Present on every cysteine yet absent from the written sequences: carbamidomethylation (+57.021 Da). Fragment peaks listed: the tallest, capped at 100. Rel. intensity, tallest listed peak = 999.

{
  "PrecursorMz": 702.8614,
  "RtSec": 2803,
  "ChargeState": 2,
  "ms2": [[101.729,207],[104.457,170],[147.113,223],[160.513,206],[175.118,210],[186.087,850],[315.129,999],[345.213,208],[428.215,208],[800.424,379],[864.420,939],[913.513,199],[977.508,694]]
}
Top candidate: GQELIGLM[+15.9949]ANSQK - 90%
Elemental formula: C58H101N17O21S; Monoisotopic mass: 1403.7079 Da; Precursor error: +0.3 ppm; Cleavages seen: 5 of 12; Source protein: Synaptosomal-associated protein 47 (Snap47, Q8R570); Observed mass: 1403.708 Da; Residues whose order the peaks leave open: G1-Q2, G6-Q12
Explained peaks:
147.113 → y1
186.087 → b2
315.129 → b3
428.215 → b4
800.424 → y8-CH4SO
864.420 → y8
913.513 → y9-CH4SO
977.508 → y9

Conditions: The sample analysed here came from Mus musculus. The study seeks RNA-binding proteins that prefer m6A-modified RNA, using a biotinylated RNA bait from a known m6A site in the Dlg4 (PSD-95) mRNA 3'-UTR. Lysates of a mouse hippocampal cell line were pulled down with m6A-RNA, unmodified A-RNA or no RNA, and the eluates were compared by proteomics. The sample: strain: mHippoE-2; material: hippocampal cell line lysate; extract: RNA pulldown, streptavidin-agarose, biotin elution. Proteolysis was carried out with trypsin. The data come from Q Exactive HF.